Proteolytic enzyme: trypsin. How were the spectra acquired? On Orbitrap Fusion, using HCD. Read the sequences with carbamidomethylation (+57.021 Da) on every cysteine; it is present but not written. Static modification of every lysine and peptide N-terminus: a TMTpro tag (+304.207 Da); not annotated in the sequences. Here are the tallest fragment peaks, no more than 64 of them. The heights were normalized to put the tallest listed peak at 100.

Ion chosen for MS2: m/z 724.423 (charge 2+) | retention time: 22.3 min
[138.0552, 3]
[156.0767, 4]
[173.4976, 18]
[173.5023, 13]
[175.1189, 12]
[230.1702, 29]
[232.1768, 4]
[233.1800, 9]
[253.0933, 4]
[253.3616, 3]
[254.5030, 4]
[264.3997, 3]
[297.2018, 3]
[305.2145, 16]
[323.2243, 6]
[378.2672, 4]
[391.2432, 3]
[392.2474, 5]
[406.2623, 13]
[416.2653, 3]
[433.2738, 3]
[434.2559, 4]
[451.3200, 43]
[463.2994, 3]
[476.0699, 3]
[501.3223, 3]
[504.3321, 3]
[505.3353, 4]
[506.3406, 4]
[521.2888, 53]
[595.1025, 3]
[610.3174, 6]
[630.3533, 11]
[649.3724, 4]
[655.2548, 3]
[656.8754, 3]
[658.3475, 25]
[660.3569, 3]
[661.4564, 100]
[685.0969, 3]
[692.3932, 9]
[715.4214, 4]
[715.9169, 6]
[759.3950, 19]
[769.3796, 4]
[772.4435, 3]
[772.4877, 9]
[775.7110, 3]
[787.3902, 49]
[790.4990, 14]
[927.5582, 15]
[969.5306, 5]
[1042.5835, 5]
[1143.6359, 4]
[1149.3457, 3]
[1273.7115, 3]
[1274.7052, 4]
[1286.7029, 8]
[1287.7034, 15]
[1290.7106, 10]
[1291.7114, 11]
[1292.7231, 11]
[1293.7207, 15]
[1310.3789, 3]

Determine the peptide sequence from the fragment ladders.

Neutral precursor mass: 1446.831 Da, from m/z 724.423 at charge 2+.

y series | from C-terminus | start H2O + H+ (19.018):
y1 451.3200: +432.3022 = K(+304.21)
y3 661.4564: +210.1364 = perhaps L/I + P (order unknown)
y4 790.4990: +129.0426 = E
y5 927.5582: +137.0592 = H
y6 1042.5835: +115.0253 = D
Delta (MH+ - last y): 405.26 = T with the terminal +304.21

The b series is read from the N-terminus and starts from a proton (1.007):
b1 406.2623: +405.2550 = T with the terminal +304.21
b2 521.2888: +115.0265 = D
b3 658.3475: +137.0587 = H
b4 787.3902: +129.0427 = E
MH+ - H2O - last b ion: 642.44 = an open gap

Partial sequence: TDHE[gap 210.1364]K.

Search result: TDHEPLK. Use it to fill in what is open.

PL accounts for the 210.1364 gap (calc. 210.137).
Calculated mass 1446.833 Da; observed 1446.831 Da.

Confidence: probable
Annotated peaks:
m/z 253.0933: int(DH)
m/z 305.2145: tag ion
m/z 378.2672: a1
m/z 406.2623: b1
m/z 451.3200: y1
m/z 521.2888: b2
m/z 630.3533: a3
m/z 658.3475: b3
m/z 661.4564: y3
m/z 715.4214: precursor-H2O^2+
m/z 715.9169: precursor-NH3^2+
m/z 759.3950: a4
m/z 769.3796: b4-H2O
m/z 772.4877: y4-H2O
m/z 787.3902: b4
m/z 790.4990: y4
m/z 927.5582: y5
m/z 1042.5835: y6